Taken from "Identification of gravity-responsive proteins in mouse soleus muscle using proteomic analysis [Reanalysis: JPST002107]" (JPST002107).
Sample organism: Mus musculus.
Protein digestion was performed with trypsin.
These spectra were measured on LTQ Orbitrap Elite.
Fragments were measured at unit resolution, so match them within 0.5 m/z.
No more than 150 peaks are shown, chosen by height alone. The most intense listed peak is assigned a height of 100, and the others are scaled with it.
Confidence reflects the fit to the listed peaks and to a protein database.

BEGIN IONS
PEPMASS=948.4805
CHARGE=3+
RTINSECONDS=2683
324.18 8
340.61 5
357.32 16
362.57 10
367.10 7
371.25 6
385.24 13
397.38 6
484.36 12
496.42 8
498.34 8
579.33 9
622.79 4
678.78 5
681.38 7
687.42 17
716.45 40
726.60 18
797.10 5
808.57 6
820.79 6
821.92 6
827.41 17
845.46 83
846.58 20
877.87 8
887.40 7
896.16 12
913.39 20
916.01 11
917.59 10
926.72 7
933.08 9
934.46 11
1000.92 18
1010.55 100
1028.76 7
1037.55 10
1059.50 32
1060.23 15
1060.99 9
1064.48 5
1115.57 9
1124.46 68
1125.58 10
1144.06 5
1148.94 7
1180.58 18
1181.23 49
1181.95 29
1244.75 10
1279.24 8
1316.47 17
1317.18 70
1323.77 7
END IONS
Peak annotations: 579.33 [y5], 716.45 [y6], 845.46 [y7], 1244.75 [y10], 687.42 [y11++], 913.39 [y15++], 1059.50 [y17++], 1124.46 [y18++], 1180.58 [y19++], 1316.47 [y22++], 385.24 [b4], 484.36 [b5], 726.60 [b7], 1064.48 [b18++], 357.32 [y3-H2O], 827.41 [y7-H2O], 1323.77 [b12-H2O], 846.58 [y7 M+1]
Candidate peptides:
1. VLGDVIEVH(+57.02)GKHEERQDEHGFISR: uncertain
2. VLGDVIEVHGK(+57.02)HEERQDEHGFISR: outside chance
3. VLGDVIEVHGKH(+57.02)EERQDEHGFISR: outside chance
4. VLGDVIEVHGKHE(+57.02)ERQDEHGFISR: outside chance